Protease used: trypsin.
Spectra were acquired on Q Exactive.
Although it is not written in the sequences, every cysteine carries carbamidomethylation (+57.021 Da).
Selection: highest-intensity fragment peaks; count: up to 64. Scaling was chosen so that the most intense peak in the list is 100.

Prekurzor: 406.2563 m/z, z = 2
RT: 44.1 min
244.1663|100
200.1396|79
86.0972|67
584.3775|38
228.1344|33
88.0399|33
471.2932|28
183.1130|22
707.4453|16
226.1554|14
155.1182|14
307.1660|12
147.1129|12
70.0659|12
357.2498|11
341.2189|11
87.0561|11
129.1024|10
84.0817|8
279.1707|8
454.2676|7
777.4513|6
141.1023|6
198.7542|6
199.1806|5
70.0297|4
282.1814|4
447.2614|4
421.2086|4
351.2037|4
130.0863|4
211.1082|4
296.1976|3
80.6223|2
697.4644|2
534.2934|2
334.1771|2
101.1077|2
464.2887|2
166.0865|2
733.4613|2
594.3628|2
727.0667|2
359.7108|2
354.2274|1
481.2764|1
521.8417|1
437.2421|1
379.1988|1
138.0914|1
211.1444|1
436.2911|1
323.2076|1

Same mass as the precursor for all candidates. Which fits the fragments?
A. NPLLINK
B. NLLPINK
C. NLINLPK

C

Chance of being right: 0.95
Matched peaks:
| m/z | ion |
|---|---|
| 70.0659 | immonium P |
| 84.0817 | immonium K-NH3 |
| 86.0972 | immonium L/I |
| 87.0561 | a1 |
| 101.1077 | immonium K |
| 129.1024 | y1-H2O |
| 130.0863 | y1-NH3 |
| 147.1129 | y1 |
| 200.1396 | a2 |
| 211.1082 | b2-NH3 |
| 211.1444 | int LP |
| 226.1554 | y2-H2O |
| 228.1344 | b2 |
| 244.1663 | y2 |
| 323.2076 | b3-H2O |
| 341.2189 | b3 |
| 357.2498 | y3 |
| 454.2676 | y4-NH3 |
| 471.2932 | y4 |
| 584.3775 | y5 |
| 697.4644 | y6 |